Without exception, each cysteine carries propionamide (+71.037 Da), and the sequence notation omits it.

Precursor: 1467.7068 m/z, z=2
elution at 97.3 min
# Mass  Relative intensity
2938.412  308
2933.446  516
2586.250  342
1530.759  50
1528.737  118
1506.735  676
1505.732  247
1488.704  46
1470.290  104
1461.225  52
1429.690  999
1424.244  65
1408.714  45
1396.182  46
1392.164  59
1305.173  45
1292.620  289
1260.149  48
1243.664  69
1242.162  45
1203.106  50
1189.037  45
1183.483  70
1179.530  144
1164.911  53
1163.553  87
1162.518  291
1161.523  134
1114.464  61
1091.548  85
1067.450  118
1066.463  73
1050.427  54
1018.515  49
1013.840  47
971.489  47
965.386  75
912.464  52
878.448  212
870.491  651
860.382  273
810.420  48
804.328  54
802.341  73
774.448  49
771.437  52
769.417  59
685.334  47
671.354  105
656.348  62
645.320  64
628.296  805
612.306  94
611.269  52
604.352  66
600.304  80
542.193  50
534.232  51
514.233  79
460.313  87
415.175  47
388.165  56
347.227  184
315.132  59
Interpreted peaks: {"y3": 347.227, "y4": 460.313, "y8": 870.491, "y13": 1429.690, "y14": 1528.737, "y16^2": 878.448, "y25^2": 1396.182, "b4": 415.175, "b6": 628.296, "b7": 802.341, "b9": 1066.463, "b10": 1179.530, "b11": 1292.620, "b13": 1505.732, "b6-17": 611.269, "b10-18": 1161.523, "b10-17": 1162.518, "b13-17": 1488.704, "internal AEN": 315.132, "internal NVC": 388.165}
Best candidate: (+42.01)-TAAENVCYTLINVPMDSEPPSEISLK
Confidence: high, 99%
Molecular formula: C127H204N30O45S2 | Mass error: -1.6 ppm | Explained intensity: 50% | Cleavages seen: 12 of 25 | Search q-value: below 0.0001 | Protein's organism: Homo sapiens | Order not shown by the fragments: A2-E4, N5-V6, Y8-T9, P14-E18, P19-E22, S24-K26

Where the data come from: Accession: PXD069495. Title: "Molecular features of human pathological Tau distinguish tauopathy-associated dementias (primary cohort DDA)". The sample was prepared from Homo sapiens. The sample: material: cerebral cortex; clinical group: Alzheimer disease; extract: sarkosyl-insoluble fraction. Digested with trypsin. MS used: timsTOF Pro.